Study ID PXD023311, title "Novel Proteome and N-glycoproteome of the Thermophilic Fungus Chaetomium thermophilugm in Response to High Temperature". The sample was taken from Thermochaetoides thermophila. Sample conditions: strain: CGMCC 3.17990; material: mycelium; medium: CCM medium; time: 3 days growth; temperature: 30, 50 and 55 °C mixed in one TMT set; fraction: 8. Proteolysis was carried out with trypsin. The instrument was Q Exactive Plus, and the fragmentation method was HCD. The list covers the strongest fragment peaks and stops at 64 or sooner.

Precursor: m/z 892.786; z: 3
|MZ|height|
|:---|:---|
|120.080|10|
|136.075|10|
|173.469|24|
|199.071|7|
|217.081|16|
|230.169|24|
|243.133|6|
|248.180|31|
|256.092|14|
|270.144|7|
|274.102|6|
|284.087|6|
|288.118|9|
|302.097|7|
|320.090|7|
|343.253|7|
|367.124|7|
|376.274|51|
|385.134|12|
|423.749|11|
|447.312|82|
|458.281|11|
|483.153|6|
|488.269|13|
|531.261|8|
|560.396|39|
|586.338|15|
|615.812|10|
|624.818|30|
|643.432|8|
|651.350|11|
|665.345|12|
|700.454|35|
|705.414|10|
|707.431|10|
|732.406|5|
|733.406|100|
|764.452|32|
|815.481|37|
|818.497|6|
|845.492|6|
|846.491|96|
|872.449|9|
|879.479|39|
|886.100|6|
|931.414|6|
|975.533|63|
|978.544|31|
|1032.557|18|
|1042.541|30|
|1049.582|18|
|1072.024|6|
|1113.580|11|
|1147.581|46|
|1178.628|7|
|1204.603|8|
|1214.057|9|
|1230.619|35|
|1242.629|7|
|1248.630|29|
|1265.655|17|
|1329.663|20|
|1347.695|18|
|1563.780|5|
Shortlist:
- (tmt)-LDAGFIEGDTVSEAYDGM(ox)IAK(tmt) (confidence 99%)
Modified residues: a TMT 6/10/11-plex tag on the N-terminus, oxidation on M18 and a TMT 6/10/11-plex tag on K21 | Molecular formula: C112[13C]8H188N24[15N]2O40S | Calculated monoisotopic mass: 2675.3406 Da | Matched intensity: 82% | Backbone bonds with an ion: 19 of 20 | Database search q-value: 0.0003 | Observed mass: 2675.336 Da
Peak assignments:
- b5, 733.406
- b6, 846.491
- y2, 447.312
- b7, 975.533
- y1, 376.274
- b9, 1147.581
- y6, 879.479
- y3, 560.396
- y6-CH4SO, 815.481
- b10-H2O, 1230.619
- y5-CH4SO, 700.454
- y5, 764.452
- y7-CH4SO, 978.544
- y7, 1042.541
- b10, 1248.630
- cleaved tag, 230.169
- y10, 1329.663
- y8-CH4SO, 1049.582
- b8, 1032.557
- b11, 1347.695
- y10-CH4SO, 1265.655
- int. DT, 217.081
- b4, 586.338
- int. GDT-H2O, 256.092
- y8, 1113.580
- b2, 458.281
- imm. Y, 136.075
- imm. F, 120.080
- y4, 707.431
- a5, 705.414
- int. SEA, 288.118
- y4-CH4SO, 643.432
- b1, 343.253
- y9, 1242.629
- int. DT-H2O, 199.071
- y9-CH4SO, 1178.628
- int. DGM(ox), 320.090
- int. EGD, 302.097
- a6, 818.497
- int. IE, 243.133
- int. EGD-H2O, 284.087
- int. YDGM(ox), 483.153
- int. GDT, 274.102
- b13, 1563.780